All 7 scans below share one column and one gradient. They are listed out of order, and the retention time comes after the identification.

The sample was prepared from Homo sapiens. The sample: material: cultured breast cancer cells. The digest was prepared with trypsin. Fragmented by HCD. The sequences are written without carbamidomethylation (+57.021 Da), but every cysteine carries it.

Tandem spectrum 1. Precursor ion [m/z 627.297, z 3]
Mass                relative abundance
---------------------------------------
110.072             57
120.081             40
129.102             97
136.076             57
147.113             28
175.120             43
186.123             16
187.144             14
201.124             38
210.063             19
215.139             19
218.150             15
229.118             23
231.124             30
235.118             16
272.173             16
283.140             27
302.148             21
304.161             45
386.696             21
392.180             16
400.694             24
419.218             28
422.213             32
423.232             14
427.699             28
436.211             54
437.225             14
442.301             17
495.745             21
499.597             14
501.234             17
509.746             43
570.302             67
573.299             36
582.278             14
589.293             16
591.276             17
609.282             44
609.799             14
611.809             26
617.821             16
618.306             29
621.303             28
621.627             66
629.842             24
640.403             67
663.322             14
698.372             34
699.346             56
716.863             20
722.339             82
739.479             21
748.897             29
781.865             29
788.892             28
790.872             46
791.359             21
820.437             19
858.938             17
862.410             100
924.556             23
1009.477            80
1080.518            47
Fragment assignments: imm H 110.072, imm F 120.081, imm Y 136.076, y1+ 175.120, internal-GK 186.123, internal-HP 235.118, a3+ 272.173, b3-NH3+ 283.140, b7-NH3++ 392.180, b7++ 400.694, b4-H2O+ 419.218, y3+ 423.232, b8-NH3++ 427.699, b8++ 436.211, b4+ 437.225, b9-NH3++ 501.234, b9++ 509.746, y4+ 570.302, b10-H2O++ 582.278, b10++ 591.276, prec-H2O+++ 621.303, prec-NH3+++ 621.627, b6+ 663.322, y5+ 699.346, y11++ 722.339, y12-H2O++ 781.865, y12++ 790.872, y6+ 862.410, y7+ 1009.477, y8+ 1080.518
Sequences that fit:
#1 NGKHPEHAFYEFTFR (90%)
RT (min): 66.0

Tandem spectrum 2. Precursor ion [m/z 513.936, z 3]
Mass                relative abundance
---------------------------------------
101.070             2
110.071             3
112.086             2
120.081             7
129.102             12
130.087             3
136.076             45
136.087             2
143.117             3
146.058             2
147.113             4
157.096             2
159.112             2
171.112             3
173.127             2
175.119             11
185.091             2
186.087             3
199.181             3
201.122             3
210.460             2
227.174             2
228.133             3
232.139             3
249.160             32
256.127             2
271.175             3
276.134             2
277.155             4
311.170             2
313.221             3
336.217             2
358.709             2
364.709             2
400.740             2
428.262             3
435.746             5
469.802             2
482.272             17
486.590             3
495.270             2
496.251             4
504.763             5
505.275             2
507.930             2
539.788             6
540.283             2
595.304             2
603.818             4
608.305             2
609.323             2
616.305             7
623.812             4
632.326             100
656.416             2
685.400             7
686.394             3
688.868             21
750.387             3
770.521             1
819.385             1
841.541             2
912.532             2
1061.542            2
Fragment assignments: imm Q 101.070, imm R-NH3 112.086, imm Y 136.076, internal-LG-CO 143.117, internal-LG 171.112, y1+ 175.119, internal-GQ 186.087, a2+ 249.160, b2+ 277.155, y5++ 336.217, y6++ 400.740, y7++ 482.272, prec-H2O+++ 507.930, y8++ 539.788, y9-NH3++ 595.304, y9++ 603.818, y10-NH3++ 623.812, y10++ 632.326, y11++ 688.868, y8-NH3+ 1061.542
Sequences that fit:
#1 YLGQDYEQLRVR (99%)
RT (min): 62.2

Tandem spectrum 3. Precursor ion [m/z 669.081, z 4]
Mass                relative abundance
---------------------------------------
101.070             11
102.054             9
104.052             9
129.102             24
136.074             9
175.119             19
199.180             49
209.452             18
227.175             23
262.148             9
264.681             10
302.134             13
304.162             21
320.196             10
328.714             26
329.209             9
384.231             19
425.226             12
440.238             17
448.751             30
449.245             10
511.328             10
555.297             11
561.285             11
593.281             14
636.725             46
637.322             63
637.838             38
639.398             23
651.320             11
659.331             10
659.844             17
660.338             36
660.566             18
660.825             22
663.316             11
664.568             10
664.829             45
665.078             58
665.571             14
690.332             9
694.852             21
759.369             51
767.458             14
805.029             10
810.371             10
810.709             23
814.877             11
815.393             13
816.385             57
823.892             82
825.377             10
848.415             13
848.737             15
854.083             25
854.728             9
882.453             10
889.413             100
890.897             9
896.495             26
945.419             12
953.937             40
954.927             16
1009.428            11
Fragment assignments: imm Q 101.070, imm E 102.054, imm M 104.052, y1+ 175.119, a2+ 199.180, b2+ 227.175, y2+ 304.162, b5++ 320.196, b6++ 384.231, y9+++ 425.226, b7-NH3++ 440.238, b7++ 448.751, b4+ 511.328, y13+++ 593.281, b5+ 639.398, prec-NH3++++ 664.829, prec-NH3++++ 13C 665.078, y5+ 690.332, y10++ 694.852, y11++ 759.369, b6+ 767.458, y12-H2O++ 814.877, y18+++ 816.385, y12++ 823.892, y19+++ 854.083, y13++ 889.413, b7+ 896.495, y14-NH3++ 945.419, y14++ 953.937
Sequences that fit:
#1 LIRQQQEMEEDQRWLEKEER (99%)
RT (min): 60.2

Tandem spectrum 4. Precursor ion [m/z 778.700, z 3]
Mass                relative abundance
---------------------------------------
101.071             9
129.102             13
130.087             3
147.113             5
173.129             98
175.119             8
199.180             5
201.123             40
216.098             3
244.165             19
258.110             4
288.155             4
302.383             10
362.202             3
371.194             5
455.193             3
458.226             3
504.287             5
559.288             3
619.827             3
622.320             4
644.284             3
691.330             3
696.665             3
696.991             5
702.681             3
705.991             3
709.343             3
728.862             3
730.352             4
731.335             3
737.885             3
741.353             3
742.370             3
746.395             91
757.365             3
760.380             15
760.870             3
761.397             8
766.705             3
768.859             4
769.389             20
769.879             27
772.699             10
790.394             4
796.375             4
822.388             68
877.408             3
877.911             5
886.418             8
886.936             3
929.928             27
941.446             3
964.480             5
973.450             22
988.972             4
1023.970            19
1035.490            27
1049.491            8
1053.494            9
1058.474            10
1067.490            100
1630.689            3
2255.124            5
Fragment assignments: imm Q 101.071, y1-H2O+ 129.102, y1-NH3+ 130.087, y1+ 147.113, a2+ 173.129, b2+ 201.123, internal-SQ 216.098, y2+ 244.165, b3+ 288.155, b4-H2O+ 371.194, b5-H2O+ 458.226, y4+ 504.287, b7+ 691.330, y12++ 709.343, prec-CH4SO+++ 757.365, prec-H2O+++ 772.699, y14-CH4SO++ 790.394, y14++ 822.388, y15-H2O++ 877.408, y15-NH3++ 877.911, y15++ 886.418, y16++ 929.928, y17-CH4SO++ 941.446, y17++ 973.450, y18++ 1023.970, y19-CH4SO++ 1035.490, y19++ 1067.490
Sequences that fit:
#1 TVSTSSQPEENVDRANDM[+15.9949]LPK (99%)
RT (min): 46.5

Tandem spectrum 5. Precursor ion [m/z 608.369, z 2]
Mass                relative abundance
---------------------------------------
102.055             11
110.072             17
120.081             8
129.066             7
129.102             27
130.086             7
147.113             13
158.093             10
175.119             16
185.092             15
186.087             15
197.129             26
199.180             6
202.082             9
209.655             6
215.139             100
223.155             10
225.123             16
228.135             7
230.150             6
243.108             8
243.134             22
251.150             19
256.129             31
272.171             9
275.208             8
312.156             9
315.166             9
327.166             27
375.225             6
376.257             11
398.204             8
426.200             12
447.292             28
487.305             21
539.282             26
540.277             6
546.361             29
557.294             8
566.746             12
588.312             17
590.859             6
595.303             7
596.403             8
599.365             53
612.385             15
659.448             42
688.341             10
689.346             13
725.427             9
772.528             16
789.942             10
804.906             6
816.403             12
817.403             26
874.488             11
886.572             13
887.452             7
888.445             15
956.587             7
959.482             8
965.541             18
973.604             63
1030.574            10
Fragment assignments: a1+ 102.055, y1-H2O+ 129.102, y1-NH3+ 130.086, y1+ 147.113, internal-SN 202.082, a2+ 215.139, b2-H2O+ 225.123, internal-NL 228.135, internal-TK 230.150, b2+ 243.134, y2+ 275.208, b3-H2O+ 312.156, internal-ISN 315.166, y3+ 376.257, b4-H2O+ 426.200, y4+ 447.292, y9++ 487.305, b5-H2O+ 539.282, y5+ 546.361, b5+ 557.294, prec-H2O++ 599.365, y6+ 659.448, y7+ 772.528, y8+ 886.572, y9+ 973.604
Sequences that fit:
#1 EISNLLVATKK (99%)
RT (min): 59.4

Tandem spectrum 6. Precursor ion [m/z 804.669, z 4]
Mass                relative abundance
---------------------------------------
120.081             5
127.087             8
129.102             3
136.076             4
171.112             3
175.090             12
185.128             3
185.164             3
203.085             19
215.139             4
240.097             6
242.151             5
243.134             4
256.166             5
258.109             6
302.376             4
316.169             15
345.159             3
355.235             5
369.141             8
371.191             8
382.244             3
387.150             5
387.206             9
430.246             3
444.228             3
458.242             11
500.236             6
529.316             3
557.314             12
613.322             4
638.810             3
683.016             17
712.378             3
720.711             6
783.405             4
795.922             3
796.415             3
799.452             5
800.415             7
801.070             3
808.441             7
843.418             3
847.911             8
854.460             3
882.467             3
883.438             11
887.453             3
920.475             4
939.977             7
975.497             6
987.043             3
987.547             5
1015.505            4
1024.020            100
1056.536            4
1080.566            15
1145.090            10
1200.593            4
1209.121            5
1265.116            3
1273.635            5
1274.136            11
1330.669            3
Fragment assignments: internal-AV 171.112, a2+ 175.090, internal-LA 185.128, b2+ 203.085, internal-LE-CO 215.139, internal-EQ-H2O 240.097, internal-AAV 242.151, internal-LE 243.134, internal-LAA 256.166, internal-EQ 258.109, b3+ 316.169, internal-LAAV 355.235, internal-EQE-H2O 369.141, internal-LEQ 371.191, internal-EQE 387.150, b4+ 387.206, a5+ 430.246, b5+ 458.242, internal-LEQE 500.236, a6+ 529.316, b6+ 557.314, y18+++ 683.016, y19+++ 720.711, y13++ 783.405, b8+ 799.452, prec-NH3++++ 800.415, y14++ 847.911, y15++ 883.438, y16++ 939.977, y17++ 975.497, y18-NH3++ 1015.505, y18++ 1024.020, b10+ 1056.536, y19++ 1080.566, y20++ 1145.090, y21++ 1209.121, y22-NH3++ 1265.116, y22++ 1273.635, y22++ 13C 1274.136
Sequences that fit:
#1 AMLAAVLEQELPALAENLHQEQKQEQGAR (99%)
RT (min): 114.8

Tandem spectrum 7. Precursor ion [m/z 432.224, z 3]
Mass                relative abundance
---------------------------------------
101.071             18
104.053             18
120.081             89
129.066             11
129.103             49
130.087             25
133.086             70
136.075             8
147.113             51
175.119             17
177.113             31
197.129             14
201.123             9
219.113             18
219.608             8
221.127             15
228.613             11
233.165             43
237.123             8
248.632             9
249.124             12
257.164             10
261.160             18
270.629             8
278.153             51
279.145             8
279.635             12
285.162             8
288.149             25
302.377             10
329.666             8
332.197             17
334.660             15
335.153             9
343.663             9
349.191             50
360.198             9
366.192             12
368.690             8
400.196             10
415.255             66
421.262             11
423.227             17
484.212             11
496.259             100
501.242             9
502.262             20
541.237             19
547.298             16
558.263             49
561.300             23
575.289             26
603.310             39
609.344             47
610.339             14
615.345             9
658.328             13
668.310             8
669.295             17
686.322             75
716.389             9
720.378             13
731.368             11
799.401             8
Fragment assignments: a1+ 101.071, imm M 104.053, imm F 120.081, y1-H2O+ 129.103, y1-NH3+ 130.087, y1+ 147.113, internal-FA 219.113, internal-IF-CO 233.165, y4++ 248.632, internal-IF 261.160, b5-H2O++ 270.629, y2+ 278.153, b5++ 279.635, internal-IFA 332.197, b6-H2O++ 334.660, b6-NH3++ 335.153, b6++ 343.663, y3+ 349.191, b3+ 400.196, b4-NH3+ 484.212, y4+ 496.259, b4+ 501.242, b5-NH3+ 541.237, b5+ 558.263, y10-NH3++ 575.289, y5+ 609.344, a6+ 658.328, b6-H2O+ 668.310, b6-NH3+ 669.295, b6+ 686.322, y6-NH3+ 720.378, b7+ 799.401
Sequences that fit:
#1 QRDTGQIFAMK (99%)
RT (min): 53.2